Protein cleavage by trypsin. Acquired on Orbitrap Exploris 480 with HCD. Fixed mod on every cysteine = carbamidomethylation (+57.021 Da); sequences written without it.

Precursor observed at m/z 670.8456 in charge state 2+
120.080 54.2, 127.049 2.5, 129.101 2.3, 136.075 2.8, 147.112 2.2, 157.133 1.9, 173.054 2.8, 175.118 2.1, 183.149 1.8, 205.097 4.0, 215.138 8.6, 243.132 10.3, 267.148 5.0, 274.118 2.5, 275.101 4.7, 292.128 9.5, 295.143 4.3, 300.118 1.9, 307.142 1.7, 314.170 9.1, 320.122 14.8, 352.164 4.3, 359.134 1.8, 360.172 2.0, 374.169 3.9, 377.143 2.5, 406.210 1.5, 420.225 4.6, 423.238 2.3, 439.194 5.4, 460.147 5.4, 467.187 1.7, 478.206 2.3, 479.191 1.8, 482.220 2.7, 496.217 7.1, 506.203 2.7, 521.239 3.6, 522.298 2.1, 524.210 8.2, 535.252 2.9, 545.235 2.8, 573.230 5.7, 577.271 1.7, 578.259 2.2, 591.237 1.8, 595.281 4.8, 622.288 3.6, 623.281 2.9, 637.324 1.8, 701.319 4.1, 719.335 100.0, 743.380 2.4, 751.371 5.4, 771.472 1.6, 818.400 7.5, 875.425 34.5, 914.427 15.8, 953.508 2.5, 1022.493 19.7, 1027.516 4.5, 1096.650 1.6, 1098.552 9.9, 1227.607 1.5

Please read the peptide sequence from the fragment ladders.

The precursor appears at m/z 670.8456 with charge 2+; its neutral mass is 1339.677 Da.

y ladder from the C-terminus, baseline water + proton = 19.018:
y1 175.118: +156.100 = R
y? 522.298: +347.180 = unidentified residues
y? 637.324: +115.026 = D
y? 751.371: +114.047 = N
y? 914.427: +163.056 = Y
y? 1027.516: +113.089 = L/I
y? 1098.552: +71.036 = A
y? 1227.607: +129.055 = E
Taking the last y ion from MH+ leaves 113.08 = L/I

Stepping through the b ions from the N-terminus, beginning from a proton (1.007):
b2 243.132: +242.125 = a gap that could be E + L/I, or K + N
b3 314.170: +71.038 = A

What the steps support is LEALYND{347.180}R; they leave the rest open. Any L could be I.

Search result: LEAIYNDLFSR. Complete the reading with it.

347.180 = LFS (calculated 347.185)
Its calculated mass is 1339.677 Da, and the precursor gives 1339.677.

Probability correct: 0.99
Assignments: 120.080: immonium F | 136.075: immonium Y | 175.118: y1+ | 215.138: a2+ | 243.132: b2+ | 314.170: b3+ | 522.298: y4+ | 637.324: y5+ | 751.371: y6+ | 914.427: y7+ | 1027.516: y8+ | 1098.552: y9+ | 1227.607: y10+